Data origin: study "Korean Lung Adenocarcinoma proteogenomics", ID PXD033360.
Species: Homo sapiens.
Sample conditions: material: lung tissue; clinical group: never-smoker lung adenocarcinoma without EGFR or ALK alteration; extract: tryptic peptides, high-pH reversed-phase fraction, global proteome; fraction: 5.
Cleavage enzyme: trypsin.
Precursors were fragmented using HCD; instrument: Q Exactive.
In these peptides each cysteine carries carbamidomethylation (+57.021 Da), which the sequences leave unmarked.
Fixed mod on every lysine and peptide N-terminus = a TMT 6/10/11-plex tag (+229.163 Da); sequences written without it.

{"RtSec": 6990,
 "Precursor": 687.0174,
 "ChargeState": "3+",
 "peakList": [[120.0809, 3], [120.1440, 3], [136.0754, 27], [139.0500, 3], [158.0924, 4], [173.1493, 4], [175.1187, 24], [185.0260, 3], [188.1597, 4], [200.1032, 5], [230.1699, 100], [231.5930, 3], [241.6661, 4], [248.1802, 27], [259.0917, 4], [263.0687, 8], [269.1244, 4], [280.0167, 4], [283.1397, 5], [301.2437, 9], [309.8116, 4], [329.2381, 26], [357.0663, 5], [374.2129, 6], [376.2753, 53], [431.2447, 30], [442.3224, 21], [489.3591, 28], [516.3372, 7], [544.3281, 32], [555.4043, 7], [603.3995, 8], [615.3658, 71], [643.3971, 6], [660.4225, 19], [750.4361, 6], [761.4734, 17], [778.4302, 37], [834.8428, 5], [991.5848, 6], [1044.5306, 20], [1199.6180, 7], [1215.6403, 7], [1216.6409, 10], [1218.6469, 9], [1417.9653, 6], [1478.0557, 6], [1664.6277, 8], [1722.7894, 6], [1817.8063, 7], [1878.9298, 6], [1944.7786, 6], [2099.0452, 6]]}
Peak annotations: immonium Y at 136.0754 | intact tag at 230.1699 | int. EE at 259.0917 | int. M(+15.99)D at 263.0687 | y1 at 376.2753 | b2 at 431.2447 | y2 at 489.3591 | a3 at 516.3372 | b3 at 544.3281 | y3 at 603.3995 | b4 at 615.3658 | y4-NH3 at 643.3971 | y4 at 660.4225 | a5 at 750.4361 | y5 at 761.4734 | b5 at 778.4302
Shortlist:
1. NSIAYM(+15.99)DEETGNLK (near certain, 99%)
Modified residues: oxidation on M6
Elemental formula: C82[13C]8H145N19[15N]2O31S
Calculated monoisotopic mass: 2058.0345 Da
Share of listed intensity explained: 61%
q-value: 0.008
Protein: Collagen alpha-2(I) chain (COL1A2, P08123)
Species: Homo sapiens
Neutral mass: 2058.030 Da
Order taken from the database: N1-S2, M6-E9